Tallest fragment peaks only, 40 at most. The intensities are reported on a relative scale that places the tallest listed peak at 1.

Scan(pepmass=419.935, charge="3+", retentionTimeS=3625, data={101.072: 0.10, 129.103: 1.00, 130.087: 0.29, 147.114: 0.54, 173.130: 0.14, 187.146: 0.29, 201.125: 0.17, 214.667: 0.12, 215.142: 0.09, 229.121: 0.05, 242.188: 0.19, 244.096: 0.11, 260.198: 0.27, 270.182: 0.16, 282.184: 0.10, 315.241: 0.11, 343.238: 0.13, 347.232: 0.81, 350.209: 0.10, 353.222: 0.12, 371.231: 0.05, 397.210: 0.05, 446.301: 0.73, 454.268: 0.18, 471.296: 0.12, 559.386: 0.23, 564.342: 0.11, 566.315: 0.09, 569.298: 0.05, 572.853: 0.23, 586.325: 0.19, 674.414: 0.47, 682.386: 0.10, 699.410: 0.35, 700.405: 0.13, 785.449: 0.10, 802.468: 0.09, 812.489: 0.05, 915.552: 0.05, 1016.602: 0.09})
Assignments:
m/z 147.114: y1
m/z 260.198: y2
m/z 347.232: y3
m/z 446.301: y4
m/z 559.386: y5
m/z 674.414: y6
m/z 802.468: y7
m/z 915.552: y8
m/z 1016.602: y9
m/z 572.853: y10++
m/z 242.188: b2
m/z 343.238: b3
m/z 699.410: b6
m/z 350.209: b6++
m/z 812.489: b7
m/z 129.103: y1-H2O
m/z 130.087: y1-NH3
m/z 215.142: y4-NH3++
m/z 785.449: y7-NH3
m/z 564.342: y10-NH3++
m/z 682.386: b6-NH3
m/z 315.241: a3
m/z 173.130: SL-CO internal
m/z 201.125: SL internal
m/z 229.121: DL internal
m/z 244.096: QD internal
m/z 471.296: KTIQ internal
m/z 101.072: immonium Q
Plausible peptides: {"IKTIQDLVSLK": "99%"}
Mods: none
Calculated mass: 1256.7704 Da
Share of listed intensity explained: 82%
Protein match: Translocation protein SEC63 homolog (SEC63, Q9UGP8)
Protein's organism: Homo sapiens
Precursor neutral mass: 1256.783 Da

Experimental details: Derived from Homo sapiens. Conditions of this sample: extract: whole proteome; method: triplex SILAC (light/medium/heavy), basic reversed-phase fractionation, Q Exactive; silac mix: light lenalidomide 1 uM, medium lenalidomide 10 uM, heavy DMSO; fraction: 01. Digestion enzyme: trypsin. Fragmentation method: HCD.